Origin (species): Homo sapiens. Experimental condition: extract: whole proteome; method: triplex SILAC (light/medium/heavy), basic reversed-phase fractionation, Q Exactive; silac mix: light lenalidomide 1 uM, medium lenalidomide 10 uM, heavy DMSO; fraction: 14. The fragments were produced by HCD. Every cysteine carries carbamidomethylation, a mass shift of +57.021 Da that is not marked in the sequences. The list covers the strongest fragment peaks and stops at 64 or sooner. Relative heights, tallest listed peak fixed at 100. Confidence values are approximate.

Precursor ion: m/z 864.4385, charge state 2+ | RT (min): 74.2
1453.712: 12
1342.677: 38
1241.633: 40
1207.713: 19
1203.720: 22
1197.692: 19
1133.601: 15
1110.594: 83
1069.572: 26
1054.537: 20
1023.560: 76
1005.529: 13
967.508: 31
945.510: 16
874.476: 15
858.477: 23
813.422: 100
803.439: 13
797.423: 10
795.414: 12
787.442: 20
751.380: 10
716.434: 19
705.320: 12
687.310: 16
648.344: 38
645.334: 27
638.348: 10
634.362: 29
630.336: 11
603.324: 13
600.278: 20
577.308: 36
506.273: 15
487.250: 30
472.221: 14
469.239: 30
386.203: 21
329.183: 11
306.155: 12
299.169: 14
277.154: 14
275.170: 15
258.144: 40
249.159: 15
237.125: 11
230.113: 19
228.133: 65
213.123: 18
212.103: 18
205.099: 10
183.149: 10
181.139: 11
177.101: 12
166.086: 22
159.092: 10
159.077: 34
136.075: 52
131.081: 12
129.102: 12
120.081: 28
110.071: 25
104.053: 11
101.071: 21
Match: SAVQTMSPIPAHSLAAF
Match probability: 99%
PTMs: none
Molecular formula: C77H122N20O23S
Monoisotopic mass: 1726.8712 Da
Error: -5.1 ppm
Explained intensity: 62%
Backbone bonds with an ion: 10 of 16
Order not fixed by the main ion series: S1-A2, P8-I9, P10-A11, H12-A15
Peak assignments:
- 101.071: immonium Q
- 104.053: immonium M
- 110.071: immonium H
- 120.081: immonium F
- 131.081: a2
- 159.077: b2
- 166.086: y1
- 212.103: internal QT-H2O
- 228.133: internal VQ
- 230.113: internal QT
- 237.125: y2
- 258.144: b3
- 299.169: internal AVQ
- 306.155: internal PAH
- 329.183: internal VQT
- 386.203: b4
- 469.239: b5-H2O
- 487.250: b5
- 506.273: internal PAHSL
- 577.308: internal PAHSLA
- 600.278: b6-H2O
- 603.324: internal PIPAHS
- 645.334: y6
- 687.310: b7-H2O
- 705.320: b7
- 795.414: y8-H2O
- 813.422: y8
- 1023.560: y10
- 1110.594: y11
- 1241.633: y12
- 1342.677: y13
- 1453.712: y14-NH3